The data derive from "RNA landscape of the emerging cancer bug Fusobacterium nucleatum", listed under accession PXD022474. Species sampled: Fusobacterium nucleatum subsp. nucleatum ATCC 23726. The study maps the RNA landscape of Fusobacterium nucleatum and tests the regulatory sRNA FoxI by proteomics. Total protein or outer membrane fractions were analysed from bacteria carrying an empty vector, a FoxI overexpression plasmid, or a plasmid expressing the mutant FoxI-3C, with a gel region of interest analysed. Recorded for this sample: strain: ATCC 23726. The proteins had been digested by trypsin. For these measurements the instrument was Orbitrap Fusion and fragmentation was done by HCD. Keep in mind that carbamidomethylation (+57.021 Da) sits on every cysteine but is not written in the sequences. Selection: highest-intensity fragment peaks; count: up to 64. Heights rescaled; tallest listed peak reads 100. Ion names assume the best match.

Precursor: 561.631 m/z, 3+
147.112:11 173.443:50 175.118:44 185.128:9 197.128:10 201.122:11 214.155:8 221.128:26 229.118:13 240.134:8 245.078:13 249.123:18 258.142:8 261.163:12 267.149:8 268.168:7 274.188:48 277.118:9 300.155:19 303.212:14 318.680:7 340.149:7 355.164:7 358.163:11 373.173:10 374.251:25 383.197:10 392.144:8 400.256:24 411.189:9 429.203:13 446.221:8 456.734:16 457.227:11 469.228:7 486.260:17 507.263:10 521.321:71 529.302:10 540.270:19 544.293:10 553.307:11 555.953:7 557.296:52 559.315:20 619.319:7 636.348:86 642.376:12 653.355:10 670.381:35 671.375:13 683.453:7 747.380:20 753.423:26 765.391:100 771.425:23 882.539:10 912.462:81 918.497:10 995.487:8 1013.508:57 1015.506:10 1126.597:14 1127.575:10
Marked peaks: 175.118: y(1); 303.212: y(2); 374.251: y(3); 521.321: y(4); 261.163: y(4)++; 636.348: y(5); 318.680: y(5)++; 765.391: y(6); 383.197: y(6)++; 912.462: y(7); 456.734: y(7)++; 1013.508: y(8); 507.263: y(8)++; 1126.597: y(9); 258.142: b(2); 373.173: b(3); 486.260: b(4); 557.296: b(5); 670.381: b(6); 771.425: b(7); 918.497: b(8); 619.319: y(5)-NH3; 747.380: y(6)-H2O; 995.487: y(8)-H2O; 240.134: b(2)-H2O; 355.164: b(3)-H2O; 469.228: b(4)-NH3; 540.270: b(5)-NH3; 653.355: b(6)-NH3; 753.423: b(7)-H2O; 529.302: a(5); 555.953: precursor-NH3+++; 185.128: internal LA; 201.122: internal DL-CO; 221.128: internal TF-CO; 229.118: internal DL; 245.078: internal ED; 249.123: internal TF; 277.118: internal FE; 300.155: internal DLA; 340.149: internal EDL-H2O; 358.163: internal EDL; 392.144: internal FED
Peptide candidates: {"KEDLALTFEDFAKR": "very high, 99%"}
PTMs: none
Calculated monoisotopic mass: 1681.8675 Da
Bond coverage: 12 of 13
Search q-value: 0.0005
Protein match: ABC transporter, solute-binding protein (HMPREF0397_0121, D5RA86)
Protein positions: 155-168
Organism: Fusobacterium nucleatum
Observed mass: 1681.871 Da